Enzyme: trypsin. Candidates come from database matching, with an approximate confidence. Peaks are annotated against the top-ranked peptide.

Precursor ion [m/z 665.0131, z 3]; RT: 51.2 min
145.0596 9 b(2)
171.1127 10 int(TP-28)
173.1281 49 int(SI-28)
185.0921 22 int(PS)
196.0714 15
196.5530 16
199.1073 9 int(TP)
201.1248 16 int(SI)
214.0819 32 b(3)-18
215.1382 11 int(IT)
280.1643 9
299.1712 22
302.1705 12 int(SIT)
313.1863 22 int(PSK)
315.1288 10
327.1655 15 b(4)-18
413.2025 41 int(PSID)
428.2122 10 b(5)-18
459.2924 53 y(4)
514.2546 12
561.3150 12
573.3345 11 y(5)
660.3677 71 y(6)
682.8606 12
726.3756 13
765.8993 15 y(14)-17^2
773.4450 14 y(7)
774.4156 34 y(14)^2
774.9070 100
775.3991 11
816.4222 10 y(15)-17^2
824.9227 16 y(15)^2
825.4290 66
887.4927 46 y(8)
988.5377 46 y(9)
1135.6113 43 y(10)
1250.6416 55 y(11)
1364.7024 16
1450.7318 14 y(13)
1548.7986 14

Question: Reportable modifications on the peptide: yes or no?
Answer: No modification to report.

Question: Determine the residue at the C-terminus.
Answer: Lysine, symbol K.

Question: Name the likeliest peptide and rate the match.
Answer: GSSITPSIDFTNISNPSKK
Chance of being right: 99%

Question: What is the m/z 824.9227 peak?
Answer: m/z 824.9227 is due to y(15)^2, that is, the last 15 residues (TPSIDFTNISNPSKK), charge 2+.

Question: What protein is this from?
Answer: DUF1479 domain protein (SMACR_09161, A0A8S8ZTB3), residues 255 to 273.

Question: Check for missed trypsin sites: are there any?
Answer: Cleavage was missed after K18, for a total of 1.